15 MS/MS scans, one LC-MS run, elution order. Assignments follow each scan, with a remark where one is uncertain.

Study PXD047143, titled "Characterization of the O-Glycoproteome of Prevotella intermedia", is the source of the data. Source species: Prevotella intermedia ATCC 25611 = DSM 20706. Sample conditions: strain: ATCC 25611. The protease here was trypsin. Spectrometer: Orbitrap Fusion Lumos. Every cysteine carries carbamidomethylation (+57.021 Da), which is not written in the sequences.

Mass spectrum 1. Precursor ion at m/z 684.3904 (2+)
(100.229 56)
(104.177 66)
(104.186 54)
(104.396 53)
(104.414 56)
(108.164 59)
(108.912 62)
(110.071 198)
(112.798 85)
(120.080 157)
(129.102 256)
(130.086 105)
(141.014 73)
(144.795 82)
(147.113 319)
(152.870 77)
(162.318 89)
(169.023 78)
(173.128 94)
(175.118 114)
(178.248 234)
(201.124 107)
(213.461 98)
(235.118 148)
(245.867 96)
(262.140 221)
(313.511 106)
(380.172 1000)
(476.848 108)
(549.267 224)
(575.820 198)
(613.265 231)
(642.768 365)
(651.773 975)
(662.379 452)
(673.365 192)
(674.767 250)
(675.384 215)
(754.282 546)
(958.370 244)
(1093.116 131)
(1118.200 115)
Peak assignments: none made
Best hit: no confident match

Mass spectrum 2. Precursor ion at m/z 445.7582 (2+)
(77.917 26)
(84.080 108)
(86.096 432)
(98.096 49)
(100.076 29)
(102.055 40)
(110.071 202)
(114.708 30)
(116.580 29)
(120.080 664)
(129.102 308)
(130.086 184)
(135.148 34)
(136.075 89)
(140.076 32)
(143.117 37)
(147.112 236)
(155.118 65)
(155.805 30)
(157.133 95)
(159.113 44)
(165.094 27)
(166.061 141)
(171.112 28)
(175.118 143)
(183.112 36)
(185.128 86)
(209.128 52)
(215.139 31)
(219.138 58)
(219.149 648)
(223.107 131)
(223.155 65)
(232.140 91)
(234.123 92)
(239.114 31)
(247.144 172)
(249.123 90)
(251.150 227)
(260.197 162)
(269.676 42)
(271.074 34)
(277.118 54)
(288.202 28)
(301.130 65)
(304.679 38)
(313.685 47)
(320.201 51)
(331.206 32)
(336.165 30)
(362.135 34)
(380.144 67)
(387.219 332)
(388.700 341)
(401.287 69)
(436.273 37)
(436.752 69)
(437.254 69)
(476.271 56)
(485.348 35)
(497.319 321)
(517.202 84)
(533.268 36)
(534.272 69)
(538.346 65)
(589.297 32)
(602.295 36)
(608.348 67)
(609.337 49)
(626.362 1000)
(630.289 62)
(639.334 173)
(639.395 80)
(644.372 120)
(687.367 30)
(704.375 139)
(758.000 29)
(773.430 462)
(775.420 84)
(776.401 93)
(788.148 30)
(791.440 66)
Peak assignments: none made
Best hit: unknown

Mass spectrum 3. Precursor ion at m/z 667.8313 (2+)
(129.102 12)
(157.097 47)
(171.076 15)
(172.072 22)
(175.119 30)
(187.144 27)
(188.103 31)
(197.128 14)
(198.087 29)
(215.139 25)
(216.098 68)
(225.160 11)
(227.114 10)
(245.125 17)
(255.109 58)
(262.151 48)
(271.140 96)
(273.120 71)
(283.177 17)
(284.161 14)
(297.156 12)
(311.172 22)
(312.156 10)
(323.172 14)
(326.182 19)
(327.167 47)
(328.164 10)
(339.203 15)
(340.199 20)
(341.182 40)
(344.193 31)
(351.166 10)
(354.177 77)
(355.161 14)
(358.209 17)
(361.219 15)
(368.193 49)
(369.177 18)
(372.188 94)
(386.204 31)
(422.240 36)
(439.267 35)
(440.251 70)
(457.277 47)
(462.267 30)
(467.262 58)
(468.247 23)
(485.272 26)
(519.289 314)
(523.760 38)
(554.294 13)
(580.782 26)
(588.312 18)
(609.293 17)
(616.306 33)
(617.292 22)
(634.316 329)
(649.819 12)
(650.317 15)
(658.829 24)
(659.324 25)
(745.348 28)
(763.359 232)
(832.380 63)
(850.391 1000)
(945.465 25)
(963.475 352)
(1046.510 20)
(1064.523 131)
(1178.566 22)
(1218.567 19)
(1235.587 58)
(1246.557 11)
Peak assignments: none made
Best hit: no peptide assigned

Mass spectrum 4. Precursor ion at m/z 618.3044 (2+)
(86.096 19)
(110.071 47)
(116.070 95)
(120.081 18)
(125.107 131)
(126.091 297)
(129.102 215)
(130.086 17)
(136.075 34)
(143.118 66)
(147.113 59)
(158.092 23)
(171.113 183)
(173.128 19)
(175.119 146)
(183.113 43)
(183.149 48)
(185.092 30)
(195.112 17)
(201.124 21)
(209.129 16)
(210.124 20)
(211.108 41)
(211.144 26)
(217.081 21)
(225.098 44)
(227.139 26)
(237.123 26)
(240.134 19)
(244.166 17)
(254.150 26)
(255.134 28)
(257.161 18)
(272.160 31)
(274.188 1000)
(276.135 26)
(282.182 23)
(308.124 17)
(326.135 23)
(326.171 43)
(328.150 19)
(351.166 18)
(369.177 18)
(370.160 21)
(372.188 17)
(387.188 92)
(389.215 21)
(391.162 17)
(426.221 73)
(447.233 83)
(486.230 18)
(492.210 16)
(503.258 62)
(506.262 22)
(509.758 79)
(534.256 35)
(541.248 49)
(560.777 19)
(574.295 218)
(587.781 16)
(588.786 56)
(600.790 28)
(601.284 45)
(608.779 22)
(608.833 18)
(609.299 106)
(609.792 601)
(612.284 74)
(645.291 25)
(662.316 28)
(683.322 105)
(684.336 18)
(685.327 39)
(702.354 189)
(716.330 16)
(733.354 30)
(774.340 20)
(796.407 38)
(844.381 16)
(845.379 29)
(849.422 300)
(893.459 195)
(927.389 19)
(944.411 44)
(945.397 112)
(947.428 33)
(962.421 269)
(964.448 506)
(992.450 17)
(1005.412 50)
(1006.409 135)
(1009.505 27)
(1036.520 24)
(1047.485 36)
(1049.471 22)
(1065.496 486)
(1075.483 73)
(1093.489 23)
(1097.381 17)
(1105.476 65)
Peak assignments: none made
Best hit: none found

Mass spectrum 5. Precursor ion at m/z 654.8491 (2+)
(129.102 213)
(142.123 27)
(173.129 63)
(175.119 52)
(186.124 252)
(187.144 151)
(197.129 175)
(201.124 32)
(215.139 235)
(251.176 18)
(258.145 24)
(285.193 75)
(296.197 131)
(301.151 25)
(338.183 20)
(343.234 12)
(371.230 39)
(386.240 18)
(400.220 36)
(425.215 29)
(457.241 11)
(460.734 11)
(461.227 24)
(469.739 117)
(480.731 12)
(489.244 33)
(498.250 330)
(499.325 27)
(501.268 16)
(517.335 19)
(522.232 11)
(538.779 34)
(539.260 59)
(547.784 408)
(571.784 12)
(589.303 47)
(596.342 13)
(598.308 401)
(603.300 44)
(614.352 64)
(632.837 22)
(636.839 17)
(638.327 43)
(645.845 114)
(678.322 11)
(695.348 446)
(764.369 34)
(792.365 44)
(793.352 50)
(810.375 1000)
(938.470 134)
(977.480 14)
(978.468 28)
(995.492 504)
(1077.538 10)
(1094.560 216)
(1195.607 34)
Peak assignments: none made
Best hit: unassigned

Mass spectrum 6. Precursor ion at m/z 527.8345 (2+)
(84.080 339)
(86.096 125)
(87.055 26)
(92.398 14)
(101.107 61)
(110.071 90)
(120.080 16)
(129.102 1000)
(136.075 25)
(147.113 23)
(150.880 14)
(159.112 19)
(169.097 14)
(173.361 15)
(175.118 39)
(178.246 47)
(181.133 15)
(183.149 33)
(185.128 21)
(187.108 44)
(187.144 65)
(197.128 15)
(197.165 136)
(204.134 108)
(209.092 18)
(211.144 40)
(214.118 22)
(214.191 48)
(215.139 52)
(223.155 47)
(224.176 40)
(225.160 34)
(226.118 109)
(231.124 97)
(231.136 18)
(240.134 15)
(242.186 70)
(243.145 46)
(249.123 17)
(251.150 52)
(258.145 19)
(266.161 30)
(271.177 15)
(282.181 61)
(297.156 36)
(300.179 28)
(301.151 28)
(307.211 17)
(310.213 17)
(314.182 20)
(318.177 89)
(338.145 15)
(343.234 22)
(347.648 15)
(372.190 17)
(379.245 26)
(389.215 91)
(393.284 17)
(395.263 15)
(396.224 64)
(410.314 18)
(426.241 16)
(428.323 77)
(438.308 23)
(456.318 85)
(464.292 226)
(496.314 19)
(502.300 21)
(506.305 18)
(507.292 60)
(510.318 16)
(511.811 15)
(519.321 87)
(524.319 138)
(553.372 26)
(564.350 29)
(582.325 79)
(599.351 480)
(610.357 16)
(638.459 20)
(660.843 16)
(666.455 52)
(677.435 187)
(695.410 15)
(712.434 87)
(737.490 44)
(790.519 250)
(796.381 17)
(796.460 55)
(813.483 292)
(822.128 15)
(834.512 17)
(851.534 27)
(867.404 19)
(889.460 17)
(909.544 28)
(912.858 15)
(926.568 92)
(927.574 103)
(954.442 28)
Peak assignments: none made
Best hit: unassigned
Part of the spectrum fits: KHILYIIR [z=2] - 175.12 y1, 266.16 b2, 379.25 b3, 564.35 y4, 677.44 y5, 790.52 y6, 927.57 y7

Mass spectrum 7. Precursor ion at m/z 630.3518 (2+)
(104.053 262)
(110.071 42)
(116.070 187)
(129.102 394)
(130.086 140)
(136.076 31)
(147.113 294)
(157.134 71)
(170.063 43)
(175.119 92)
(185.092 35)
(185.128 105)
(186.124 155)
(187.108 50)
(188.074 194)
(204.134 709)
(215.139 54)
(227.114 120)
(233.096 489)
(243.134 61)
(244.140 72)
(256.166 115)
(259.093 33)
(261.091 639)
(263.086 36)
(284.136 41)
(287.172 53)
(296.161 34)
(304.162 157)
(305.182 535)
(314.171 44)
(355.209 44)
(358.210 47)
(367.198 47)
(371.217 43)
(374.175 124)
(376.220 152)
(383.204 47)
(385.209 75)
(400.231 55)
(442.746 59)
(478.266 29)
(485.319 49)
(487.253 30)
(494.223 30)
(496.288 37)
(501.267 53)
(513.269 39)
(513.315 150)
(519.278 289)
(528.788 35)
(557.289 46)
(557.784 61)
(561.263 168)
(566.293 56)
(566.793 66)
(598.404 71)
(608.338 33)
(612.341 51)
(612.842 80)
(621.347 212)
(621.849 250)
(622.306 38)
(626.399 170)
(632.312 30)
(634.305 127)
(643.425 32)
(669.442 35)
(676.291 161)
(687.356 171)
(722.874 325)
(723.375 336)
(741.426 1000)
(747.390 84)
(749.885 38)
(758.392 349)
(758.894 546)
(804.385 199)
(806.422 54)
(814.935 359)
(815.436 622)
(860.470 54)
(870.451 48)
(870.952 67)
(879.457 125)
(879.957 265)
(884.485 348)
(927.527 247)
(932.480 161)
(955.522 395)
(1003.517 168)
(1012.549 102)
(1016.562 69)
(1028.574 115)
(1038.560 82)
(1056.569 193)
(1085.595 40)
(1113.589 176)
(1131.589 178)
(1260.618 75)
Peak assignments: none made
Best hit: no peptide assigned

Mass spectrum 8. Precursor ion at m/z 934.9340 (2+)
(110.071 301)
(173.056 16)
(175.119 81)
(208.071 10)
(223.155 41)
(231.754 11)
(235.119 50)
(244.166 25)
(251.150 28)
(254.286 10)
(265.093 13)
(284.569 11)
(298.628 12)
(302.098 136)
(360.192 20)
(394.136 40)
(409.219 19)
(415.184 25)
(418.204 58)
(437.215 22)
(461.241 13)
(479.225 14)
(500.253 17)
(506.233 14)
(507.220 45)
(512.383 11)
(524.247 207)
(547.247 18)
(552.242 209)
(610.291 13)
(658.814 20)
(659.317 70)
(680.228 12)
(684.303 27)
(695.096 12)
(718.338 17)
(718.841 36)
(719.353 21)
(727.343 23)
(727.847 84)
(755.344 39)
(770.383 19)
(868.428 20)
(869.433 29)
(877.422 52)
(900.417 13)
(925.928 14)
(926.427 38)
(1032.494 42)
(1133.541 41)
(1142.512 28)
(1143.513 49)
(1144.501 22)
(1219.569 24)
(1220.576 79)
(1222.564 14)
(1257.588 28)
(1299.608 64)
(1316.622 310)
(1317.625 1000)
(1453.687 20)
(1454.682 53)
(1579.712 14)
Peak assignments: 175.12 y1, 418.20 y4, 547.25 y5, 684.30 y6, 755.34 y7, 868.43 y8, 1219.57 y11, 610.29 y11++, 1316.62 y12, 658.81 y12++, 1453.69 y13, 727.34 y13++, 173.06 b2, 302.10 b3, 415.18 b4, 552.24 b5, 1299.61 y12-NH3, 718.34 y13-H2O++, 524.25 a5, 437.22 int(GELH), 110.07 imm. H, 659.32 y12++ isotope, 718.84 y13-H2O++ isotope, 727.85 y13++ isotope, 869.43 y8 isotope, 1220.58 y11 isotope, 1317.63 y12 isotope, 1454.68 y13 isotope
Best hit: DGELHPSTYLAHEAGDR at M+1
Confidence in the match: very likely, 90%
Other candidates: none in contention

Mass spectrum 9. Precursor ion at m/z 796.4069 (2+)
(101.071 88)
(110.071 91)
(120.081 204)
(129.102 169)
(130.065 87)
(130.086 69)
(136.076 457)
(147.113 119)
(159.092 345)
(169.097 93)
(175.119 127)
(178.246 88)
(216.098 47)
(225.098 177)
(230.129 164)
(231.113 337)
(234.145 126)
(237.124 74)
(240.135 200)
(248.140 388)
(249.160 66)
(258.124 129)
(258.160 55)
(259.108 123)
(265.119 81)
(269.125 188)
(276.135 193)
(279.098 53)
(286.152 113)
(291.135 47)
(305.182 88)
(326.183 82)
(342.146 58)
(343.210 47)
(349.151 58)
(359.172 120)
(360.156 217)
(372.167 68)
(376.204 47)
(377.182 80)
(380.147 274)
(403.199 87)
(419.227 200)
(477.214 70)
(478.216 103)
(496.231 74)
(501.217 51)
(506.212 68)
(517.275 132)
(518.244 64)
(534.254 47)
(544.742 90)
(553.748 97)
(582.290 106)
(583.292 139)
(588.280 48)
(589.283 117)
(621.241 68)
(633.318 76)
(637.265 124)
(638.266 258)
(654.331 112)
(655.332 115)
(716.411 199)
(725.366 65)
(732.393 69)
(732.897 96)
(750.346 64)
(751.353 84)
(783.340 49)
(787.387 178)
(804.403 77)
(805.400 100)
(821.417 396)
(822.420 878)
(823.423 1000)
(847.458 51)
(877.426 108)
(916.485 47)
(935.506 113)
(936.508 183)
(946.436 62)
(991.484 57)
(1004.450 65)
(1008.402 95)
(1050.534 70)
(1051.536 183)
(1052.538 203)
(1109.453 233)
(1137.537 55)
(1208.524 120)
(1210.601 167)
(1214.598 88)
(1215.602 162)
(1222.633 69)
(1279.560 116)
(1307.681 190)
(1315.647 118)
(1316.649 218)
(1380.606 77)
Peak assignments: none made
Best hit: unidentified
Part of the spectrum fits: QFTYDIPAAYNASK [z=2] - 147.11 y1, 234.15 y2, 276.14 b2, 305.18 y3, 377.18 b3, 419.23 y4, 582.29 y5, 821.42 y8

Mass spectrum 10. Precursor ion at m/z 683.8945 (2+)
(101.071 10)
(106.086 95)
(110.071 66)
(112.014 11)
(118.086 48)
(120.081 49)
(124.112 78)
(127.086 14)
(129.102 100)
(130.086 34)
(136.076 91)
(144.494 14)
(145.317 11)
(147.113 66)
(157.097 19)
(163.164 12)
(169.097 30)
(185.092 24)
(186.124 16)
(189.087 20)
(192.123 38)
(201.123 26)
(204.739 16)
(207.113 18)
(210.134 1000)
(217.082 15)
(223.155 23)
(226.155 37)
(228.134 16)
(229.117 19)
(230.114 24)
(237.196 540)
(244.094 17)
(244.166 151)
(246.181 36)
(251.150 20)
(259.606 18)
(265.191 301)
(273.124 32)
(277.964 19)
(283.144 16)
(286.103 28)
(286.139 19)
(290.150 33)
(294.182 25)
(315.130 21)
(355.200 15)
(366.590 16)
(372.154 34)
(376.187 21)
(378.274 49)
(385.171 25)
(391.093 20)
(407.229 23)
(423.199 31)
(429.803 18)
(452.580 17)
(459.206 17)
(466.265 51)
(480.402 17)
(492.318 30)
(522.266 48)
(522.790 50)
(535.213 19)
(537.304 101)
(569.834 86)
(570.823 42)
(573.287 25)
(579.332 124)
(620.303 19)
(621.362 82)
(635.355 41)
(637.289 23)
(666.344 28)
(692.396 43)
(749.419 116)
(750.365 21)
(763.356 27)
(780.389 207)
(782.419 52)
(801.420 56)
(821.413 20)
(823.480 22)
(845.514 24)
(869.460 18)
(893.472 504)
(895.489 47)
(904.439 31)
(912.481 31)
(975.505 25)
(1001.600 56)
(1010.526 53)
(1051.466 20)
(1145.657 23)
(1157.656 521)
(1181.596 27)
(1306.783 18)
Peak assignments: none made
Best hit: unidentified

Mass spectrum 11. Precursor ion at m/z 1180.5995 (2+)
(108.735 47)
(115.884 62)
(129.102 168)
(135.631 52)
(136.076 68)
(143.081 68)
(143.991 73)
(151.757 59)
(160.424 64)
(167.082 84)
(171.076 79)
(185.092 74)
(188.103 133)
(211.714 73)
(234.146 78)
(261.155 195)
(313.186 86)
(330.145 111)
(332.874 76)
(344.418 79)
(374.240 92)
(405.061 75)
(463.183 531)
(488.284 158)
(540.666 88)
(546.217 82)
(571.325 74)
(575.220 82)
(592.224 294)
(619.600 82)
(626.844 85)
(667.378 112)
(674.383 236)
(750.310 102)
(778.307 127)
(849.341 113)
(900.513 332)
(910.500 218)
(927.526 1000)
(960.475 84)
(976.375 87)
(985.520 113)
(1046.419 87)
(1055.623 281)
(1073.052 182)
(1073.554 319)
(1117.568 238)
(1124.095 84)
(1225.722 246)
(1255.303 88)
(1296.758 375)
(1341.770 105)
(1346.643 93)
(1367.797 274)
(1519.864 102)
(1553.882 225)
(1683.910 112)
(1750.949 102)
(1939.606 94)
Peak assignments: none made
Best hit: no confident match

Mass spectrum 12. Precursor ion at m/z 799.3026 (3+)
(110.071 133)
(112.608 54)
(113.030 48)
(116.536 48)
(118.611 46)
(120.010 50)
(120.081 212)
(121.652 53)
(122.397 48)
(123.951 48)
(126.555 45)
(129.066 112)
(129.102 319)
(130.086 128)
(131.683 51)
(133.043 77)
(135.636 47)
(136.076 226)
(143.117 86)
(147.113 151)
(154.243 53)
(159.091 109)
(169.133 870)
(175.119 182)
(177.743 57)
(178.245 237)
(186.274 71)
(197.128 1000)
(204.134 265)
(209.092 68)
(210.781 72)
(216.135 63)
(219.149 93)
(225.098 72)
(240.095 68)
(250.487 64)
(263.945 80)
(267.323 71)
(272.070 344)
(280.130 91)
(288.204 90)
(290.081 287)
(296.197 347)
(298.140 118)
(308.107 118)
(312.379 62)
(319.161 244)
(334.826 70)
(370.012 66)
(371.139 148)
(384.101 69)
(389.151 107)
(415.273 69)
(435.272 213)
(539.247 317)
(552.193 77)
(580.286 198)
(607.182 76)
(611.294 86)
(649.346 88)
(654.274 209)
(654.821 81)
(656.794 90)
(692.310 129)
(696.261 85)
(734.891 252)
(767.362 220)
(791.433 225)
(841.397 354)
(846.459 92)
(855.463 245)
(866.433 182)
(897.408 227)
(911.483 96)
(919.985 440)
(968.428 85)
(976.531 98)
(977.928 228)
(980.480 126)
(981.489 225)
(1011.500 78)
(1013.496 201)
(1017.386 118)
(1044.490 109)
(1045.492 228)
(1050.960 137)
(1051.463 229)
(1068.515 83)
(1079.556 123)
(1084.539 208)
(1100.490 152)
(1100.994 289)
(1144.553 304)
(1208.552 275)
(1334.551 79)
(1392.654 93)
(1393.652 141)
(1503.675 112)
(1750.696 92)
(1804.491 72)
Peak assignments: none made
Best hit: no confident match

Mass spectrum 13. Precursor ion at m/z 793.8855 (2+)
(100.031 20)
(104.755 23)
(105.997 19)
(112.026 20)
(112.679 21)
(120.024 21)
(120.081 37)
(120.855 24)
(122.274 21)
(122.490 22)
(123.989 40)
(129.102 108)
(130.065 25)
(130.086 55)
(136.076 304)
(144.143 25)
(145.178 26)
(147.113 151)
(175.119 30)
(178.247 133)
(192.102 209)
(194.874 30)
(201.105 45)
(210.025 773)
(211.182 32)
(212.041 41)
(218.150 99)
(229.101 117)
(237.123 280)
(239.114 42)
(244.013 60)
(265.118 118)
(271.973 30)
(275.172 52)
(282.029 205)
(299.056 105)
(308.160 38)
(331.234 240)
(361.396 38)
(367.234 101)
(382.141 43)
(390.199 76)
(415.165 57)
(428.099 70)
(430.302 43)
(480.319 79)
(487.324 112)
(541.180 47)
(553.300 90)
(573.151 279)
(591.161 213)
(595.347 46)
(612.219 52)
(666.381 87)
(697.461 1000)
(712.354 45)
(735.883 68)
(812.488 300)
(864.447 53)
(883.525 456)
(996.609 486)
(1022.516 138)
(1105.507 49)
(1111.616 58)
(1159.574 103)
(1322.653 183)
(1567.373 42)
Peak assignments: none made
Best hit: no reliable match

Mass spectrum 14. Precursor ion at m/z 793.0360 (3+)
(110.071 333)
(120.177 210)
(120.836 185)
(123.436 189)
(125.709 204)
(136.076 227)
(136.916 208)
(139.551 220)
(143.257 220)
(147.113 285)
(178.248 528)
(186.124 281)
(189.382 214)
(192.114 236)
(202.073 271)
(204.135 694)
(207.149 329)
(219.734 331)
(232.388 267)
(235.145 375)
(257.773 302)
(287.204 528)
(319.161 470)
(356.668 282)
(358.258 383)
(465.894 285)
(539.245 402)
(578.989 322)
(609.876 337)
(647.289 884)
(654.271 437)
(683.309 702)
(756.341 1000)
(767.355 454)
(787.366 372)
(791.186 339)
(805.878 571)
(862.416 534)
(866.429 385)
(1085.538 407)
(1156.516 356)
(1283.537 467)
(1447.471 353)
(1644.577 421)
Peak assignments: none made
Best hit: not identified

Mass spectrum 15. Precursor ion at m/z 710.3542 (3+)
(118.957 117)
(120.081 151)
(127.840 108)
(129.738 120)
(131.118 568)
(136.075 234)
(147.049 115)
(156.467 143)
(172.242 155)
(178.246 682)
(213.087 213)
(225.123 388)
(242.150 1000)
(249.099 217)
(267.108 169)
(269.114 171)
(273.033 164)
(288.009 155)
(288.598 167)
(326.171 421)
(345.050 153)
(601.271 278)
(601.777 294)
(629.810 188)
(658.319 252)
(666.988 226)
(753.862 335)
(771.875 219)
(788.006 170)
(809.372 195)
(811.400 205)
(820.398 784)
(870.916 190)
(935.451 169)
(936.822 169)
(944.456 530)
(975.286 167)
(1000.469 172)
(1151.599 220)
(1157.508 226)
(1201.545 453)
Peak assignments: none made
Best hit: not identified